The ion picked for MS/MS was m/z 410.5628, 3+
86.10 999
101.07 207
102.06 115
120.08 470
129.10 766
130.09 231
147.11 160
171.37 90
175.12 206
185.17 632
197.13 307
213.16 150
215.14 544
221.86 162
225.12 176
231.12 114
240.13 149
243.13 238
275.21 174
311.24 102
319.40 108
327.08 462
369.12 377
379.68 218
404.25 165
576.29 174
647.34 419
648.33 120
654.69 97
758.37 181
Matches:
  VIEIQAGDEKK (99%)
Mods: none | Chemical formula: C53H92N14O19 | Monoisotopic mass: 1228.6663 Da | Precursor error: +0.2 ppm | Intensity explained: 55% | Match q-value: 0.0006 | Taxon: Streptococcus pneumoniae | Neutral mass: 1228.667 Da | Order taken from the database: V1-I2, E3-Q5, A6-D8
Peak labels: 86.10 = immonium L/I, 101.07 = immonium Q, 102.06 = immonium E, 130.09 = y1-NH3, 147.11 = y1, 185.17 = a2, 213.16 = b2, 215.14 = int(IE-CO), 225.12 = int(IE-H2O), 243.13 = int(IE), 275.21 = y2, 379.68 = y7-NH3(2+), 404.25 = y3, 647.34 = y6, 758.37 = y7-NH3

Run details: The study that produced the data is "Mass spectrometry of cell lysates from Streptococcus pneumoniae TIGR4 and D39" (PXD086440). Species in the dataset: Streptococcus pneumoniae TIGR4 and Streptococcus pneumoniae D39. Cell lysates of Streptococcus pneumoniae strains TIGR4, a TIGR4 prp deletion mutant and D39 were fractionated by size-exclusion chromatography to identify an unknown protease. Protein bands from SDS-PAGE of the collected fractions were excised and identified by LC-MS/MS. Conditions of this sample: strain: TIGR4; genotype: wild type; material: cell lysate; extract: size-exclusion fractions 4-5, >10 kDa, SDS-PAGE band. Digest: trypsin. Measured on Q Exactive HF.